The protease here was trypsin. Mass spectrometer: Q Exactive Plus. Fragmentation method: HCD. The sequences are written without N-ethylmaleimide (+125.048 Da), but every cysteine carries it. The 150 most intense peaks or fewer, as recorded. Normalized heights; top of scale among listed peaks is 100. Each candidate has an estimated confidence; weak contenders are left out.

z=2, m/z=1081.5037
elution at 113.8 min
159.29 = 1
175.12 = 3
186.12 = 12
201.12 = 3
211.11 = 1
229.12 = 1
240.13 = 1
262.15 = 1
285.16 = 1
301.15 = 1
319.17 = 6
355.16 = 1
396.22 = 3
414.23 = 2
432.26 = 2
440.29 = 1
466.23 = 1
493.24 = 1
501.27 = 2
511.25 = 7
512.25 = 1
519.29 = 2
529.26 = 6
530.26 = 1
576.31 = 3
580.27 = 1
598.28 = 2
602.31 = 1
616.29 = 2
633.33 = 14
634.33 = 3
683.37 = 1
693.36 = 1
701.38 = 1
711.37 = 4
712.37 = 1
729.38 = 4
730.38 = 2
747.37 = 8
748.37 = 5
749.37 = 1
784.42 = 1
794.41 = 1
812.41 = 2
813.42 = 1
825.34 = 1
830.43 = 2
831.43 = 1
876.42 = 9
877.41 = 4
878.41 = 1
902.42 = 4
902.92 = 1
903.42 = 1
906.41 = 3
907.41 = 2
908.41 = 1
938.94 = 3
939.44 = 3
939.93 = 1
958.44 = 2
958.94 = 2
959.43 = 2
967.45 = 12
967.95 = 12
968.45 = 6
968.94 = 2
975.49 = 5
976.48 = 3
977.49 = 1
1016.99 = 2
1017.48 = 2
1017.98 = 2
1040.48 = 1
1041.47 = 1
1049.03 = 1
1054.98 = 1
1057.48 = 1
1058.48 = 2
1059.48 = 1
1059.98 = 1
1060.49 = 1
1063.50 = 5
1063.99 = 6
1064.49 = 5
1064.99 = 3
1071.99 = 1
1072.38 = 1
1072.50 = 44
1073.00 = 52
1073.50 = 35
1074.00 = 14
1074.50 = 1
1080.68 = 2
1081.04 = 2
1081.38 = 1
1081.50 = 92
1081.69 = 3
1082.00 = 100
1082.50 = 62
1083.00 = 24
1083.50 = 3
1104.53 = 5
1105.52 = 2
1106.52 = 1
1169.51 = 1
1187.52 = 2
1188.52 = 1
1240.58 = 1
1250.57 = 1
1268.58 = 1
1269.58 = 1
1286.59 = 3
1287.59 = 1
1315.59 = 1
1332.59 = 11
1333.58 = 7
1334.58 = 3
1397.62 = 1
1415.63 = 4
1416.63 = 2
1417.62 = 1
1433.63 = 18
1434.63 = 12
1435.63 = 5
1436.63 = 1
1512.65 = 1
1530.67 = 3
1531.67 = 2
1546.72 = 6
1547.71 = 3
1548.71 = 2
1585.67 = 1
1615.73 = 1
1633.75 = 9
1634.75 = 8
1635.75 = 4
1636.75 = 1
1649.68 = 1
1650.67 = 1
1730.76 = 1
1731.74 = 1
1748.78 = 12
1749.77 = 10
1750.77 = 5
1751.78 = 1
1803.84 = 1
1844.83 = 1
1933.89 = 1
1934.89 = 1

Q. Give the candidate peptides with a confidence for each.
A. EVGKDSLTCEVENGGSLGSR (99%)

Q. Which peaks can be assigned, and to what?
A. 1082.00 parent++ M+1, 1081.50 parent++, 1082.50 parent++ M+2, 1073.00 parent-H2O++ M+1, 1072.50 parent-H2O++, 1073.50 parent-H2O++ M+2, 1083.00 parent++ M+3, 1433.63 y13, 633.33 y7, 1074.00 parent-H2O++ M+3, 1434.63 y13 M+1, 186.12 internal-GK, 967.95 y18++ M+1, 1748.78 y16, 967.45 y18++, 1332.59 y12, 1749.77 y16 M+1, 1633.75 y15, 876.42 y9, 1634.75 y15 M+1, 747.37 y8, 511.25 b5-H2O, 1333.58 y12 M+1, 1546.72 y14, 319.17 y3, 968.45 y18++ M+2, 529.26 b5, 975.49 y10, 1435.63 y13 M+2, 1104.53 y11, 1750.77 y16 M+2, 877.41 y9 M+1, 1635.75 y15 M+2, 729.38 b7, 1415.63 b12, 711.37 b7-H2O, 939.44 y17++ M+1, 1286.59 b11, 634.33 y7 M+1, 201.12 a2, 1547.71 y14 M+1, 938.94 y17++, 396.22 b4-H2O, 976.48 y10 M+1, 175.12 y1, 1334.58 y12 M+2, 576.31 y6, 616.29 b6, 1548.71 y14 M+2, 1058.48 b9, 1017.48 y19++ M+1, 598.28 b6-H2O, 1016.99 y19++, 501.27 a5, 830.43 b8, 1187.52 b10, 519.29 y5, 1416.63 b12 M+1, 1017.98 y19++ M+2, 968.94 y18++ M+3, 414.23 b4, 432.26 y4, 730.38 b7 M+1, 812.41 b8-H2O, 1512.65 b13-NH3, 1751.78 y16 M+3, 1436.63 y13 M+3, 878.41 y9 M+2, 1059.48 b9 M+1, 512.25 b5-H2O M+1, 262.15 y2, 1169.51 b10-H2O, 939.93 y17++ M+2, 701.38 a7, 1397.62 b12-H2O, 1188.52 b10 M+1, 1287.59 b11 M+1, 530.26 b5 M+1, 1417.62 b12 M+2, 712.37 b7-H2O M+1, 1060.49 b9 M+2, 1268.58 b11-H2O, 977.49 y10 M+2, 1615.73 y15-H2O, 1730.76 b16, 1933.89 y18, 1269.58 b11-H2O M+1, 211.11 b2-H2O, 1731.74 y16-NH3, 1636.75 y15 M+3, 1934.89 y18 M+1, 301.15 internal-GKD, 813.42 b8-H2O M+1, 1040.48 b9-H2O, 229.12 b2, 831.43 b8 M+1